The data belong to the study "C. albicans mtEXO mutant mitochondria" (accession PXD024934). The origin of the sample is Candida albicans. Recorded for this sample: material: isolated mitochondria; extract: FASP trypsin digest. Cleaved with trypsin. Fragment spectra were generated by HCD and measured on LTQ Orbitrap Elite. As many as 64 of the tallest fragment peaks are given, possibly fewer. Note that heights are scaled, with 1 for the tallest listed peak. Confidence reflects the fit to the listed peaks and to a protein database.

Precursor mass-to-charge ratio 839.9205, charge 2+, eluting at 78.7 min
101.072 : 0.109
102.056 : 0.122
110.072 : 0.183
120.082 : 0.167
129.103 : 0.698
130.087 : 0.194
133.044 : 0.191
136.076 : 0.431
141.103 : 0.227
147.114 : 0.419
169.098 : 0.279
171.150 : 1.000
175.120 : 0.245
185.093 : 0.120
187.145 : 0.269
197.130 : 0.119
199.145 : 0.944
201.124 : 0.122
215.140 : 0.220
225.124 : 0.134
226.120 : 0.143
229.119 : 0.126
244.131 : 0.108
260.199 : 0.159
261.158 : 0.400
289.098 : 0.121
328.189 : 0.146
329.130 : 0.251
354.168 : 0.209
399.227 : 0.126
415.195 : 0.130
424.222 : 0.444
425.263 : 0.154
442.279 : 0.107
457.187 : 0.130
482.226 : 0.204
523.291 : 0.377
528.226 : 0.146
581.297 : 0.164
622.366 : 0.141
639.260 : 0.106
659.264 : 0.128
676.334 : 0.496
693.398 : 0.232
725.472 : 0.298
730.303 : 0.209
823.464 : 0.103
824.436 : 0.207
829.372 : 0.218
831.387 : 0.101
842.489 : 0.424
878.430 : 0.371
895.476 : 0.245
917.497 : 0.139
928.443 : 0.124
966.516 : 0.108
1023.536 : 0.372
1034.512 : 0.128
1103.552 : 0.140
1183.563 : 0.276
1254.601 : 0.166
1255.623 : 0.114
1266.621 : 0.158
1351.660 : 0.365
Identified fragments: y_1 (147.114), y_2 (261.158), y_3 (424.222), y_4 (523.291), y_5 (622.366), y_6 (693.398), y_7 (824.436), y_8 (895.476), y_9 (966.516), y_10 (1023.536), y_11 (1183.563), y_12 (1254.601), y_13 (1351.660), y_13++ (676.334), b_2 (199.145), b_3 (328.189), b_13 (1255.623), y_1-H2O (129.103), y_1-NH3 (130.087), y_2-NH3 (244.131), a_2 (171.150), internal PA-CO (141.103), internal PA (169.098), internal VE-CO (201.124), internal VE (229.119), internal AC(+57.02)G (289.098), internal PAC(+57.02) (329.130), internal PAC(+57.02)GA (457.187), internal PAC(+57.02)GAA (528.226), imm. E (102.056), imm. C(cam) (133.044), imm. Y (136.076)
Best candidate: VVEPAC(+57.02)GAAMAVVYNK - 99%
Precursor mass error: +2.7 ppm
Explained intensity: 63%
Backbone bonds with an ion: 14 of 15
Protein: L-serine ammonia-lyase (CHA1, A0A1D8PGA8)
Location: 292-307
Organism: Candida albicans
Neutral mass: 1677.826 Da
Residues the ladder does not order: none